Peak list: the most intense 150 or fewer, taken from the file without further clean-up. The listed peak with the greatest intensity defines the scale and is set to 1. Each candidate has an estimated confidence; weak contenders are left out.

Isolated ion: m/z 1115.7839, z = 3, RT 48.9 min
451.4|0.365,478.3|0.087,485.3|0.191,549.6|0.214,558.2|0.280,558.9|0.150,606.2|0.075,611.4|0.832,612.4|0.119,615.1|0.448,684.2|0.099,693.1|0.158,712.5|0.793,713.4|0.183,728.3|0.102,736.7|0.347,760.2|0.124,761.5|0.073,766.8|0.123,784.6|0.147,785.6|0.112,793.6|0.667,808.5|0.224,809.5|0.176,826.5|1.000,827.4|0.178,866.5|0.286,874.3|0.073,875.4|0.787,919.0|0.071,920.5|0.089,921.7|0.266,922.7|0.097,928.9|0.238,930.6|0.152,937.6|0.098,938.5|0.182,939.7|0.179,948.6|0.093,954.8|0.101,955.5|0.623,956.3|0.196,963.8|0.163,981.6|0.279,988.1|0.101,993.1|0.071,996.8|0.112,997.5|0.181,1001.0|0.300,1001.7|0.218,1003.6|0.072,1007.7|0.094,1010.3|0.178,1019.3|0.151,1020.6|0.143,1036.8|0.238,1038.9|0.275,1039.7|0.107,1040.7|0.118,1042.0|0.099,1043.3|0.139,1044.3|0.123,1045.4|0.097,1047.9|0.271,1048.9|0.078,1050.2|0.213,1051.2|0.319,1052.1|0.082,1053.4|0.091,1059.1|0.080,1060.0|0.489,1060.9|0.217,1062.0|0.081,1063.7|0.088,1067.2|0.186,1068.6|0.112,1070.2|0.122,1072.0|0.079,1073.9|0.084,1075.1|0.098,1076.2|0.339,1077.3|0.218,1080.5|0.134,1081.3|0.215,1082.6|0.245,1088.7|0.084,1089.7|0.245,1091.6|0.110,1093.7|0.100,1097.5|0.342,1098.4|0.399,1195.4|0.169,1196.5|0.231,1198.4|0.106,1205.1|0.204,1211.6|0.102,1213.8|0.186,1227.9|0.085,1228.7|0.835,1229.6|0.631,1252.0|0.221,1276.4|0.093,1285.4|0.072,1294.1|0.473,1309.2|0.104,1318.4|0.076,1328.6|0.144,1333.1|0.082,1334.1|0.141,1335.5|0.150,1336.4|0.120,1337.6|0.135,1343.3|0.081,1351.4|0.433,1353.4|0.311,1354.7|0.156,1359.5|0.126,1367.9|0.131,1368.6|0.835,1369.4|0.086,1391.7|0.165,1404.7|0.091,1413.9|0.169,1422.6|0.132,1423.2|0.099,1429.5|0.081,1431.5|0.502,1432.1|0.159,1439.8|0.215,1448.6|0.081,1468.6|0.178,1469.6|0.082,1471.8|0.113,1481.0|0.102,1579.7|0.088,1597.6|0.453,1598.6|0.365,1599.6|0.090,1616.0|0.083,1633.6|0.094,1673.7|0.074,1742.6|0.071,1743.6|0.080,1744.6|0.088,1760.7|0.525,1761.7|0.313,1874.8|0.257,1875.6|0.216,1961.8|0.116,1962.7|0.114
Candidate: VNDGVC[+57.0215]DC[+57.0215]C[+57.0215]DGTDEYNSGVIC[+57.0215]ENTC[+57.0215]K[+304.2071]
Estimated probability: 0.99
Elemental formula: C124[13C]7H206N36[15N]2O54S5 | Cleavages seen: 16 of 25 | Source protein: Glucosidase 2 subunit beta (PRKCSH, P14314) | Species: Homo sapiens | Observed mass: 3344.330 Da | Order taken from the database: V1-V5, D7-C8, G11-T12, D13-E14, G18-V19, I20-C21
Annotation:
- 451.4: y1
- 611.4: y2
- 712.5: y3
- 826.5: y4
- 955.5: y5
- 478.3: y5²⁺
- 1228.7: y7
- 615.1: y7²⁺
- 693.1: y9²⁺
- 1471.8: y10
- 736.7: y10²⁺
- 793.6: y11²⁺
- 1076.2: y16²⁺
- 1213.8: y18²⁺
- 1351.4: y20²⁺
- 1431.5: y21²⁺
- 485.3: b5
- 1080.5: b9
- 1195.4: b10
- 1353.4: b12
- 1597.6: b14
- 1760.7: b15
- 981.6: b17²⁺
- 808.5: y4-H2O
- 1211.6: y7-NH3
- 1335.5: b12-H2O
- 1742.6: b15-H2O
- 1001.0: b18-H2O²⁺
- 612.4: y2 13C
- 713.4: y3 13C
- 827.4: y4 13C
- 956.3: y5 13C
- 1229.6: y7 13C
- 1598.6: b14 13C
- 1761.7: b15 13C

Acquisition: Sample species: Homo sapiens. Recorded for this sample: strain: HEK293T; material: cell lysate, soluble fraction after heating; treatment: thermal gradient 42-62 °C (PISA); fraction: 2. The protease here was trypsin. The fragmentation method was CID, and the measurements were made on Orbitrap Eclipse. The fragment scans are low resolution (about ±0.5 m/z).